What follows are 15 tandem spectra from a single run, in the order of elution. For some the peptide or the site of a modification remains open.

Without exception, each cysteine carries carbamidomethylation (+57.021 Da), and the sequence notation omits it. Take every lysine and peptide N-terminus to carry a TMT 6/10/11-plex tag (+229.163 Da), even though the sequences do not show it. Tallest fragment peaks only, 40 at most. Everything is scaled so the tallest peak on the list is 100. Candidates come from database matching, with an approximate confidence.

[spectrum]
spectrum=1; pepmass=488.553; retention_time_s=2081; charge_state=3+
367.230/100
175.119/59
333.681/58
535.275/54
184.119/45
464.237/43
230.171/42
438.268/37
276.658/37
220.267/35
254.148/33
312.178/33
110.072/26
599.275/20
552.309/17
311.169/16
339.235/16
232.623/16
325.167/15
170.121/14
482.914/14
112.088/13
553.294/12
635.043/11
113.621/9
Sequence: HANNTAS[Phospho]M[Oxidation]HR (good)
Modified residues: phosphorylation on S7 and oxidation on M8 | Calculated monoisotopic mass: 1462.6340 Da
Peak identities: H immonium = 110.072, R-NH3 immonium = 112.088, y1 = 175.119, b1++ = 184.119, intact tag = 230.171, b3++ = 276.658, y2 = 312.178, b4-NH3++ = 325.167, b4++ = 333.681, a1 = 339.235, b1 = 367.230, b2 = 438.268, b3 = 552.309, y5-H3PO4 = 599.275

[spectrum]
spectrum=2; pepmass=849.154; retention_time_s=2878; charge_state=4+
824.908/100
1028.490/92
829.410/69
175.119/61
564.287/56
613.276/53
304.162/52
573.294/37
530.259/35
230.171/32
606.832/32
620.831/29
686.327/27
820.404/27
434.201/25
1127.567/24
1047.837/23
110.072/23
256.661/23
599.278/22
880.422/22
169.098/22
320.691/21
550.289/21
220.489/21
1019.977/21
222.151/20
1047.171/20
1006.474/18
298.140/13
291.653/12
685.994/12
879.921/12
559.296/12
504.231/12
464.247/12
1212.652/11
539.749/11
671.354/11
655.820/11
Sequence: GRS[Phospho]QEGTAEIPAECQEEHSKTPEER (firm)
Modified residues: phosphorylation on S3 | Calculated monoisotopic mass: 3392.5710 Da | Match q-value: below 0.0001
Peak identities: H immonium = 110.072, internal PA = 169.098, y1 = 175.119, b2++ = 222.151, intact tag = 230.171, b3-H3PO4++ = 256.661, internal PAE = 298.140, y2 = 304.162, b4-H3PO4++ = 320.691, b5++ = 434.201, b7-H3PO4++ = 464.247, b7-H2O++ = 504.231, y4 = 530.259, b8-H2O++ = 539.749, b9-H3PO4++ = 564.287, y8++ = 606.832, b9++ = 613.276, b10-H3PO4++ = 620.831, y9++ = 671.354, y15+++ = 685.994, y15+++ iso1 = 686.327, y12++ = 879.921, y12++ iso1 = 880.422, y15-NH3++ = 1019.977, y15++ = 1028.490, b9-H3PO4 = 1127.567, y8 = 1212.652

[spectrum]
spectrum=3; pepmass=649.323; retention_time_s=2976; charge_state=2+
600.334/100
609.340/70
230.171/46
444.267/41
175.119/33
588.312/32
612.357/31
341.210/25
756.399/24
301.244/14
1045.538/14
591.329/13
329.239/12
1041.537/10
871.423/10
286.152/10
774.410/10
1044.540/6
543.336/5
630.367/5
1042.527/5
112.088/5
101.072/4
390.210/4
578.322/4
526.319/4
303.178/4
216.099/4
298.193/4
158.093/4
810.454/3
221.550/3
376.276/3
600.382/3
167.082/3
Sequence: VDVS[Phospho]PTSQR (good)
Modified residues: phosphorylation on S4 | Calculated monoisotopic mass: 1296.6278 Da | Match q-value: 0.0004
Peak identities: Q immonium = 101.072, R-NH3 immonium = 112.088, y1-NH3 = 158.093, y1 = 175.119, internal SQ = 216.099, intact tag = 230.171, y2-NH3 = 286.152, a1 = 301.244, y2 = 303.178, b1 = 329.239, y3 = 390.210, b2 = 444.267, b3 = 543.336, y5 = 588.312, precursor-H3PO4++ = 600.334, b4-H3PO4 = 612.357, y7-H3PO4 = 756.399, b6-H3PO4 = 810.454, y8-H3PO4 = 871.423

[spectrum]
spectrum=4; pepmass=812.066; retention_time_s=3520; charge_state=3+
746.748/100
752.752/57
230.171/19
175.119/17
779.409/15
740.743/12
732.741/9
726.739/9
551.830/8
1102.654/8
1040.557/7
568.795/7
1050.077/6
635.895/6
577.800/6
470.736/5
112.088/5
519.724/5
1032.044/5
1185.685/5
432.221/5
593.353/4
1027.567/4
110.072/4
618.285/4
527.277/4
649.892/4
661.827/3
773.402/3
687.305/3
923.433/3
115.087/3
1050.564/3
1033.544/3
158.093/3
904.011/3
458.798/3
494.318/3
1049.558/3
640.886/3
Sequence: LKSEADT[Phospho]LPRS[Phospho]GEQER (firm)
Modified residues: phosphorylation on T7 and phosphorylation on S11 | Calculated monoisotopic mass: 2433.1708 Da | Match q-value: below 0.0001
Peak identities: R-NH3 immonium = 112.088, y1-NH3 = 158.093, y1 = 175.119, intact tag = 230.171, y3 = 432.221, b4++ = 458.798, y8-H3PO4++ = 470.736, b5++ = 494.318, y8++ = 519.724, y9-H3PO4++ = 527.277, b6++ = 551.830, b7-H3PO4++ = 593.353, y5 = 618.285, b8-H3PO4++ = 649.892, y6-H3PO4 = 687.305, precursor-H3PO4+++ = 779.409, b6 = 1102.654, b7-H3PO4 = 1185.685

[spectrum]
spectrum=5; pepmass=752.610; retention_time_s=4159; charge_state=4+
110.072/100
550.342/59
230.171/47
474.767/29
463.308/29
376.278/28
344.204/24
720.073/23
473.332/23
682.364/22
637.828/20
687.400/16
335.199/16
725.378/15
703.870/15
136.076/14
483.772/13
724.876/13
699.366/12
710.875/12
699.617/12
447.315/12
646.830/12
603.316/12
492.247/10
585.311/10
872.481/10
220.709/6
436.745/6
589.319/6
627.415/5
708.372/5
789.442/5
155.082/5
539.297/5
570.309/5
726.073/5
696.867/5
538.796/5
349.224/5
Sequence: RQLS[Phospho]HDQESVGPPS[Phospho]LDGQHSSK (firm)
Modified residues: phosphorylation on S4 and phosphorylation on S14 | Calculated monoisotopic mass: 3006.4003 Da
Peak identities: H immonium = 110.072, internal GP = 155.082, intact tag = 230.171, y4-H2O++ = 335.199, y4++ = 344.204, y1 = 376.278, y6++ = 436.745, y2 = 463.308, b6-H3PO4++ = 474.767, b7-H3PO4++ = 538.796, b7-H3PO4++ iso1 = 539.297, y3 = 550.342, y9-H3PO4++ = 585.311, b8-H3PO4++ = 603.316, b3 = 627.415, b9-H3PO4++ = 646.830, y11-H3PO4++ = 682.364, y4 = 687.400, y12-H3PO4++ = 710.875, b11-H3PO4++ = 724.876, b11-H3PO4++ iso1 = 725.378, y6 = 872.481

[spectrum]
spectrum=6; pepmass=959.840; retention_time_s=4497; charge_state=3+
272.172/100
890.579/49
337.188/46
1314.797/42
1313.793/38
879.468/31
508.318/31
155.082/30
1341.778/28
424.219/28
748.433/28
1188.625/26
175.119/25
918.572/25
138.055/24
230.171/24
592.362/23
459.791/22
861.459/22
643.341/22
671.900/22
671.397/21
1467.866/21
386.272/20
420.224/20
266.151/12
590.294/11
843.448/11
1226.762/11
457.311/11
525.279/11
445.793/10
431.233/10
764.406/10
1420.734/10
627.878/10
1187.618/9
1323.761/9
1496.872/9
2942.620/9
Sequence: RAPPGPLPPAASPGPPAASPPAAPSS[Phospho]PR (good) / RAPPGPLPPAASPGPPAASPPAAPS[Phospho]SPR (speculative)
Modified residues: phosphorylation on S26 | Calculated monoisotopic mass: 2876.4901 Da
Peak identities (top candidate): internal PG = 155.082, y1 = 175.119, intact tag = 230.171, internal APP = 266.151, y2 = 272.172, internal PPAA = 337.188, b1 = 386.272, internal PGPPA = 420.224, internal PPAAS = 424.219, y9-H3PO4++ = 431.233, b2 = 457.311, b7++ = 459.791, b8++ = 508.318, y5-H3PO4 = 525.279, b10++ = 592.362, b11++ = 627.878, b12++ = 671.397, b12++ iso1 = 671.900, b14++ = 748.433, y8-H3PO4 = 764.406, y9-H3PO4 = 861.459, a7 = 890.579, b7 = 918.572, y13-H3PO4 = 1187.618, a12 = 1313.793, a12 iso1 = 1314.797, b12 = 1341.778

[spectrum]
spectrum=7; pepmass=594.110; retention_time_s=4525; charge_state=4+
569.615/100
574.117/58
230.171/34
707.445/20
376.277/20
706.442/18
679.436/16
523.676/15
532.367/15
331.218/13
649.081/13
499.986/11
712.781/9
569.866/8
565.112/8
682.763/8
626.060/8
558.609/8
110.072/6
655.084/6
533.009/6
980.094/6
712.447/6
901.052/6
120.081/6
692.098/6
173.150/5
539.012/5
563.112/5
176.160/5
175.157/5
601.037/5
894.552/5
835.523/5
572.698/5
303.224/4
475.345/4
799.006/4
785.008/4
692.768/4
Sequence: TPS[Phospho]KKQTGVFGVK (tentative) / TPSKKQT[Phospho]GVFGVK (tentative)
Peak identities (top candidate): F immonium = 120.081, intact tag = 230.171, a1 = 303.224, b1 = 331.218, y1 = 376.277, y2 = 475.345, y3 = 532.367, precursor-H3PO4++++ = 569.615, precursor-H3PO4++++ iso1 = 569.866, y4 = 679.436, b9-H3PO4++ = 799.006, y6 = 835.523, b11-H3PO4++ = 901.052

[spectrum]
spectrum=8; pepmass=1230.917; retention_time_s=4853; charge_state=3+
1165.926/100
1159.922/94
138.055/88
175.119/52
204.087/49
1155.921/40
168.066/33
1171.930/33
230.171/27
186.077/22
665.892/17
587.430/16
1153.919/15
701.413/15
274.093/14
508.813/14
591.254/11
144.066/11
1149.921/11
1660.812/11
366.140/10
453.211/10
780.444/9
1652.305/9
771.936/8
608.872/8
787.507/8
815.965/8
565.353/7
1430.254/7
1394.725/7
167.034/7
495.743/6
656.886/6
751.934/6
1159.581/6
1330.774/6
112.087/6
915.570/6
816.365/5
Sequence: KAEGATLSNATGAVES[Phospho]TSQAGDRGSVSS[Phospho]YDR (speculative) / KAEGATLSNATGAVESTS[Phospho]QAGDRGSVSS[Phospho]YDR (speculative) / KAEGATLSNATGAVESTSQAGDRGS[Phospho]VSS[Phospho]YDR (speculative) / KAEGATLSNATGAVESTSQAGDRGSVS[Phospho]S[Phospho]YDR (speculative)
Peak identities (top candidate): R-NH3 immonium = 112.087, y1 = 175.119, intact tag = 230.171, y3 = 453.211, b6++ = 508.813, b7++ = 565.353, b1 = 587.430, b8++ = 608.872, b9-H2O++ = 656.886, b9++ = 665.892, b10++ = 701.413, b11++ = 751.934, b12-NH3++ = 771.936, b12++ = 780.444, b3 = 787.507, b13++ = 815.965, b5 = 915.570, b9 = 1330.774, b29-H3PO4++ = 1652.305

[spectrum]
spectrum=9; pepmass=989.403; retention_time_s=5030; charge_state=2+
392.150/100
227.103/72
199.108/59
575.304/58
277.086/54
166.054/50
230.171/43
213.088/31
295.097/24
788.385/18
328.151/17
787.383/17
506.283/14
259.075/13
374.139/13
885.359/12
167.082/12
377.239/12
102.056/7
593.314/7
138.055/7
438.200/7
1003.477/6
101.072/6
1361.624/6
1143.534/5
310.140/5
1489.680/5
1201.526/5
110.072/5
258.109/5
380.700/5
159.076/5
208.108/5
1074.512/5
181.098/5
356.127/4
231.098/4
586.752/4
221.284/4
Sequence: FES[Phospho]PDSQASAEQPEM[Oxidation] (firm)
Modified residues: phosphorylation on S3 and oxidation on M15 | Calculated monoisotopic mass: 1976.7914 Da | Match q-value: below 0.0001
Peak identities: Q immonium = 101.072, E immonium = 102.056, internal AS = 159.076, y1 = 166.054, internal PE-CO = 199.108, internal PD = 213.088, internal PE = 227.103, intact tag = 230.171, y2-CH4SO = 231.098, internal EQ = 258.109, y2-H2O = 277.086, y2 = 295.097, y3-CH4SO = 328.151, y3-H2O = 374.139, b1 = 377.239, y3 = 392.150, b2 = 506.283, b3-H3PO4 = 575.304, b5-H3PO4 = 787.383, b5 = 885.359

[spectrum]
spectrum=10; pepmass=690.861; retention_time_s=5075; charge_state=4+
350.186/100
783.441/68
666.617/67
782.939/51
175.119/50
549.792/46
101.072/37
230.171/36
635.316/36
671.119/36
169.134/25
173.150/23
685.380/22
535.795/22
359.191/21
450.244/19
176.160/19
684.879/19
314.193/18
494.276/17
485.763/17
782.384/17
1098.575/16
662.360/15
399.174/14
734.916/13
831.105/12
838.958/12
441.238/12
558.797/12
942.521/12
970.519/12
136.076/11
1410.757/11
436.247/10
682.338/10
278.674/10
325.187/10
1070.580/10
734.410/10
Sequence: S[Phospho]REDLSAQPVQTKFPAYER (good)
Modified residues: phosphorylation on S1 | Calculated monoisotopic mass: 2759.4049 Da | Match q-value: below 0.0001
Peak identities: Q immonium = 101.072, Y immonium = 136.076, y1 = 175.119, intact tag = 230.171, internal QPV = 325.187, b4-H3PO4++ = 350.186, b4++ = 399.174, b6-H3PO4++ = 450.244, b7-H3PO4++ = 485.763, b8-H3PO4++ = 549.792, y5 = 635.316, y9++ = 684.879, y9++ iso1 = 685.380, y10++ = 734.410, y10++ iso1 = 734.916, y6 = 782.384, y11++ = 782.939, y11++ iso1 = 783.441, b7-H3PO4 = 970.519, b8-H3PO4 = 1098.575

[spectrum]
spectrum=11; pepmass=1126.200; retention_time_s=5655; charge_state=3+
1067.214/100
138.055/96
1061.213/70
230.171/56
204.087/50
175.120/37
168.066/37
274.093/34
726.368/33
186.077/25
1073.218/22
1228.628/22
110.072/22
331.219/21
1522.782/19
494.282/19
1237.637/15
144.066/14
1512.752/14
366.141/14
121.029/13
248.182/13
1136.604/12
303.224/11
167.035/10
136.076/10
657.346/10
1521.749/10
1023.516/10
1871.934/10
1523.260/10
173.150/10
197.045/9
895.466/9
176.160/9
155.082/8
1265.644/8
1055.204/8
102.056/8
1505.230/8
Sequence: TYYS[Phospho]PVYRS[Phospho]PNHGTVELQGSQTALYR (fair) / TYYS[Phospho]PVY[Phospho]RSPNHGTVELQGSQTALYR (speculative)
Peak identities (top candidate): E immonium = 102.056, H immonium = 110.072, Y immonium = 136.076, y1 = 175.120, intact tag = 230.171, a1 = 303.224, b1 = 331.219, b2 = 494.282, b3 = 657.346, b4-H3PO4 = 726.368, y8 = 895.466, y9 = 1023.516, y10 = 1136.604, y11 = 1265.644, y14 = 1522.782

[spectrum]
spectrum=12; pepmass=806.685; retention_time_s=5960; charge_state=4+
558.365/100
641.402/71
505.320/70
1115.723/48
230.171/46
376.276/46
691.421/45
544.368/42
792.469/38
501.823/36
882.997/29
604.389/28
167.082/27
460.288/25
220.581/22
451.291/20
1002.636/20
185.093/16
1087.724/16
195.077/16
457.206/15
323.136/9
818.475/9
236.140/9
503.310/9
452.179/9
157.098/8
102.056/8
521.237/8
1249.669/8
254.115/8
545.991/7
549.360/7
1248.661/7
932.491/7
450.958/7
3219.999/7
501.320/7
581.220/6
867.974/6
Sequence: LKQSSLPS[Phospho]PQEELPSSNATSVEK (firm)
Modified residues: phosphorylation on S8 | Calculated monoisotopic mass: 3222.6993 Da | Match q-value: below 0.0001
Peak identities: E immonium = 102.056, internal PS-CO = 157.098, internal PS-H2O = 167.082, internal PS = 185.093, intact tag = 230.171, y1 = 376.276, internal PSSNA = 457.206, b5++ = 501.823, y2 = 505.320, b6-H2O++ = 549.360, b6++ = 558.365, y3 = 604.389, b8-H3PO4++ = 641.402, y4 = 691.421, y5 = 792.469, b11-H3PO4++ = 818.475, b12-H3PO4++ = 882.997, b5 = 1002.636, a6 = 1087.724, b6 = 1115.723, y10 = 1248.661, y10 iso1 = 1249.669

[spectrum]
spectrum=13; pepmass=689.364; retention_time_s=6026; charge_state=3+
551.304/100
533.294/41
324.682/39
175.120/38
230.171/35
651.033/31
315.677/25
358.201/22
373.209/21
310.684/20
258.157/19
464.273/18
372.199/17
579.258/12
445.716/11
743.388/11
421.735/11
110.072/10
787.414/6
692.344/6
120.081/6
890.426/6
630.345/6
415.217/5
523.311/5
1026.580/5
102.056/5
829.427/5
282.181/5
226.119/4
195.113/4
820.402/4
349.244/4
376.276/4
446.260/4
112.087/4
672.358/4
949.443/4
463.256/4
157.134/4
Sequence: FSSPPPLAIGTSS[Phospho]PSRR (tentative) / FSSPPPLAIGTS[Phospho]SPSRR (speculative) / FSSPPPLAIGT[Phospho]SSPSRR (speculative)
Peak identities (top candidate): R-NH3 immonium = 112.087, F immonium = 120.081, y1 = 175.120, internal PP = 195.113, intact tag = 230.171, y4++ = 258.157, internal PLA = 282.181, a1 = 349.244, y8-H3PO4++ = 415.217, b2-H2O = 446.260, b2 = 464.273, a3 = 523.311, b3-H2O = 533.294, b3 = 551.304, b4-H2O = 630.345, y8-H3PO4 = 829.427, b8 = 1026.580

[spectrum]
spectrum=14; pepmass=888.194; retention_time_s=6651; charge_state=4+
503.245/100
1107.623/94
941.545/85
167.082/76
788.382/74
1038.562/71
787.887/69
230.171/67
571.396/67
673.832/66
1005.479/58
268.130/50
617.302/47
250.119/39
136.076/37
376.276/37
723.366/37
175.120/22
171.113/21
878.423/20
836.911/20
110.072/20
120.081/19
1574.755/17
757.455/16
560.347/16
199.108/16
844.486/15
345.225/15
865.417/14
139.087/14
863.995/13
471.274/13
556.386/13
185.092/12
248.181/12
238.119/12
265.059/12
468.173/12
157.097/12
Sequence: RDTSSNDINGGVEPTPSTVSTPS[Phospho]PSADLLGLR (good)
Modified residues: phosphorylation on S23 | Calculated monoisotopic mass: 3548.7199 Da
Peak identities: internal GV = 157.097, internal PS-H2O = 167.082, internal LG = 171.113, y1 = 175.120, internal PS = 185.092, internal PT = 199.108, intact tag = 230.171, internal PS[Phospho] = 265.059, y3 = 345.225, y9++ = 471.274, b7++ = 503.245, y5 = 571.396, b11++ = 673.832, b12++ = 723.366, y7 = 757.455, b13++ = 787.887, b13++ iso1 = 788.382, y8 = 844.486, b15-NH3++ = 878.423, y9 = 941.545, b7 = 1005.479, y11-H3PO4 = 1107.623, b13 = 1574.755

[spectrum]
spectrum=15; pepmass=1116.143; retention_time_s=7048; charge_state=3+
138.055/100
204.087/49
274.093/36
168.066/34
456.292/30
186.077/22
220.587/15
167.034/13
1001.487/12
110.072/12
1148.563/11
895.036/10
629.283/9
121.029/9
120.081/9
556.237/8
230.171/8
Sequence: TDSTHS[Phospho]SNESEYTFSSEFAETEDIAPR (speculative) / TDSTHSSNES[Phospho]EYTFSSEFAETEDIAPR (speculative) / TDS[Phospho]THSSNESEYTFSSEFAETEDIAPR (speculative) / TDSTHSS[Phospho]NESEYTFSSEFAETEDIAPR (speculative)
Peak identities (top candidate): H immonium = 110.072, F immonium = 120.081, intact tag = 230.171, y4 = 456.292, b10-H3PO4++ = 629.283, y9 = 1001.487, y10 = 1148.563

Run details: Source species: Mus musculus. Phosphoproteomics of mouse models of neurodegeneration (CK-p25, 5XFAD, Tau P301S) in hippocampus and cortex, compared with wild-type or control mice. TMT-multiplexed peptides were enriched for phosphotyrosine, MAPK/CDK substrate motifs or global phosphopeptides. For digestion, trypsin was used. Fragmentation = HCD.